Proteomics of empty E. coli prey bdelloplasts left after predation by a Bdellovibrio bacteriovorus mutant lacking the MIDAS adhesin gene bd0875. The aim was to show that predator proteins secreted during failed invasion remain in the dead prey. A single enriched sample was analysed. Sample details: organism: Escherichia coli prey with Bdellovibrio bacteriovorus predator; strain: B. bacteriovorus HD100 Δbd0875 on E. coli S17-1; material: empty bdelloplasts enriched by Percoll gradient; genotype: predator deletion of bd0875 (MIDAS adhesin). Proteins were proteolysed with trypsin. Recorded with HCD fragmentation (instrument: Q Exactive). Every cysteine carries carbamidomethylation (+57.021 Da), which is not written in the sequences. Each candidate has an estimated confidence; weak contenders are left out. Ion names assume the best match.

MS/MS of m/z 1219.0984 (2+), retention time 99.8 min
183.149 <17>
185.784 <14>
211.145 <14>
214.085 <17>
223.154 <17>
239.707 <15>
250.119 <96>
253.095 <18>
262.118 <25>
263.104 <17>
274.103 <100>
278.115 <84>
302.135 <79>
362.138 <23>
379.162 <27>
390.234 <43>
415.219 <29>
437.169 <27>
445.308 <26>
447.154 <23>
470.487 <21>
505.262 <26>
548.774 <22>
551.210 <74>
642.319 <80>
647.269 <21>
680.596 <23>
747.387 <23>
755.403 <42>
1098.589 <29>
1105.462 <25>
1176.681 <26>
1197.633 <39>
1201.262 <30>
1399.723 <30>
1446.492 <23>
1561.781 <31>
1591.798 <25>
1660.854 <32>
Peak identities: 390.234: y4+, 505.262: y5+, 642.319: y6+, 755.403: y7+, 1098.589: y10+, 1399.723: y13+, 278.115: b2+, 379.162: b3+, 551.210: b5+, 362.138: b3-NH3+, 647.269: b6-NH3+, 250.119: a2+, 253.095: HD internal, 262.118: NF internal, 274.103: TGD internal, 302.135: ETA internal, 415.219: ATEL internal, 437.169: YTGD internal
Interpretation: NYTGDILNFETATELLHDSGVK
Reliability: 90%
Elemental formula: C107H165N27O38 | Theoretical neutral mass: 2436.1809 Da | Bond coverage: 9 of 21 | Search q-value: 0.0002 | Observed mass: 2436.182 Da